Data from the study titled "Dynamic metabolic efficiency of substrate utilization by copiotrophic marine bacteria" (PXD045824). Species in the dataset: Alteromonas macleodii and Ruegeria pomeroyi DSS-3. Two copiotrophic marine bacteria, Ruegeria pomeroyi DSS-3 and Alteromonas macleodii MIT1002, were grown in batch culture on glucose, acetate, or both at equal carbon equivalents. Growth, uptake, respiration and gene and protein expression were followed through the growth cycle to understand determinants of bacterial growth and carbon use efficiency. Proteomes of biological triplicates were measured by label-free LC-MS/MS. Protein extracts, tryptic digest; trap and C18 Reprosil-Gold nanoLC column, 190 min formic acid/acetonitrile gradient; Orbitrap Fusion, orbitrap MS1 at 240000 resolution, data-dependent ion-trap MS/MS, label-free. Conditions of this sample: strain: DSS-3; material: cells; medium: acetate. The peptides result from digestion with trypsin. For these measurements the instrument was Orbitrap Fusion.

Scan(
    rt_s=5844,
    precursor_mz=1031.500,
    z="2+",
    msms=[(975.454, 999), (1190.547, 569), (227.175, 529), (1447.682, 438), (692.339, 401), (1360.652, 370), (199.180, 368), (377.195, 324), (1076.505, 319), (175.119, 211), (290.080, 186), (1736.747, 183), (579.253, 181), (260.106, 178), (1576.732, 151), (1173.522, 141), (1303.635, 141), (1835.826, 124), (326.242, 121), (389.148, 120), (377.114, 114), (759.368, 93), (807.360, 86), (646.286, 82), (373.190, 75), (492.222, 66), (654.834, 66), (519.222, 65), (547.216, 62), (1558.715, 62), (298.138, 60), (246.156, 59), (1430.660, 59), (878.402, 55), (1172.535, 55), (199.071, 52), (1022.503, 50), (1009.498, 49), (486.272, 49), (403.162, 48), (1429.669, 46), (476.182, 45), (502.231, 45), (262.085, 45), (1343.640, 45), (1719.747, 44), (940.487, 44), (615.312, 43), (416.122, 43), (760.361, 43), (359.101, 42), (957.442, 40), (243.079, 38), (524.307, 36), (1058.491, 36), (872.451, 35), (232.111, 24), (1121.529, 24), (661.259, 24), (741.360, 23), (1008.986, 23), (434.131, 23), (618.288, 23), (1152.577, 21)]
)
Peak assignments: 175.119 y1 | 246.156 y2 | 377.195 y3 | 492.222 y4 | 579.253 y5 | 692.339 y6 | 807.360 y7 | 878.402 y8 | 975.454 y9 | 1076.505 y10 | 1190.547 y11 | 1303.635 y12 | 1360.652 y13 | 1447.682 y14 | 1576.732 y15 | 1736.747 y16 | 1835.826 y17 | 227.175 b2 | 326.242 b3 | 486.272 b4 | 615.312 b5 | 759.368 b7 | 872.451 b8 | 957.442 y9-18 | 1058.491 y10-18 | 1172.535 y11-18 | 1173.522 y11-17 | 1429.669 y14-18 | 1430.660 y14-17 | 1558.715 y15-18 | 1719.747 y16-17 | 741.360 b7-18 | 199.180 a2 | 1022.503 p-18^2 | 232.111 internal VC[Carbamidomethyl]-28 | 260.106 internal VC[Carbamidomethyl] | 262.085 internal C[Carbamidomethyl]E-28 | 290.080 internal C[Carbamidomethyl]E | 359.101 internal C[Carbamidomethyl]ES-18 | 373.190 internal IVC[Carbamidomethyl] | 377.114 internal C[Carbamidomethyl]ES | 389.148 internal VC[Carbamidomethyl]E | 434.131 internal C[Carbamidomethyl]ESG | 476.182 internal VC[Carbamidomethyl]ES | 502.231 internal IVC[Carbamidomethyl]E
Peptide candidates:
* IIVC[Carbamidomethyl]ESGLNTPADLSDMAR [99%]
Chemical formula: C85H144N24O31S2; Bonds covered: 17 of 18; Organism: Ruegeria pomeroyi; Observed mass: 2060.985 Da; Order not shown by the fragments: none